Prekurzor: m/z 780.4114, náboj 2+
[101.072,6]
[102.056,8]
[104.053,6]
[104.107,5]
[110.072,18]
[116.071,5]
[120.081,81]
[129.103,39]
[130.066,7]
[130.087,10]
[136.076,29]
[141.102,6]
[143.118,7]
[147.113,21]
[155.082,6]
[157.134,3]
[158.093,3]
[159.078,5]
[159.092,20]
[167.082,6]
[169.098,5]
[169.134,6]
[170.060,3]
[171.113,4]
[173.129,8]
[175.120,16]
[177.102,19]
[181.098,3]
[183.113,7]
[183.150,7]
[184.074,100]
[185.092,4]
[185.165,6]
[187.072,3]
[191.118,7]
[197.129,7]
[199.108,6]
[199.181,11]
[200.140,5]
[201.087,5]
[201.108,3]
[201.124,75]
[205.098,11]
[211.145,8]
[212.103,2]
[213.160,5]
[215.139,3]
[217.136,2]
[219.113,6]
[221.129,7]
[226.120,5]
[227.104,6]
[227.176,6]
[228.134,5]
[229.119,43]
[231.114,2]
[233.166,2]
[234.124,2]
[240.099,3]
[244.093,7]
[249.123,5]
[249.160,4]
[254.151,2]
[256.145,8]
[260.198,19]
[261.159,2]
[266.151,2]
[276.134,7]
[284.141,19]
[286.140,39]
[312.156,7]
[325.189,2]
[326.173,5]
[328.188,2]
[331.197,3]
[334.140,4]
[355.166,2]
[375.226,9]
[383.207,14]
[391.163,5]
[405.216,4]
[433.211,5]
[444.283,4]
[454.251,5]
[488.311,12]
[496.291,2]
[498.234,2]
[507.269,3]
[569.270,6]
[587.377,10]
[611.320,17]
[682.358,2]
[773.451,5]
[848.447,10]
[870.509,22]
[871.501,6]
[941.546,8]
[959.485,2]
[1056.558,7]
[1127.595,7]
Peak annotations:
120.081	immonium F
129.103	y_1-H2O
130.087	y_1-NH3
147.113	y_1
159.092	immonium W
201.124	a_2
229.119	b_2
260.198	y_2
276.134	internal-GFA
286.140	b_3
328.188	internal-VLD
334.140	internal-FAD
375.226	y_3
383.207	internal-PWV
391.163	internal-GFAD
405.216	a_4
433.211	b_4
488.311	y_4
496.291	internal-PWVL
587.377	y_5
611.320	internal-PWVLD
773.451	y_6
870.509	y_7
941.546	y_8
1056.558	y_9
1127.595	y_10
Suggested sequence: DLGFADAPWVLDLK - firm
Share of listed intensity explained: 48% | Bond coverage: 12 of 13 | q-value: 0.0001 | From protein: Tyrosine decarboxylase (NCU01147, F5HAE7) | Species: Neurospora crassa | Precursor neutral mass: 1558.808 Da

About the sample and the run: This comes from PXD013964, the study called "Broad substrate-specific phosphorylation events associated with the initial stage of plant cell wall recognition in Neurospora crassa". Sampled organism(s): Neurospora crassa. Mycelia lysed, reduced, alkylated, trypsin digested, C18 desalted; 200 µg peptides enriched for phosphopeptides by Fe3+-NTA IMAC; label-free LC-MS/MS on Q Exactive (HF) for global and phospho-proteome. Sample details: strain: FGSC 2489; genotype: wild type; medium: Vogel's salts, pre-grown on 2% sucrose; treatment: D-xylose; dose: 2 mM; time: 2 minute. Digested with trypsin.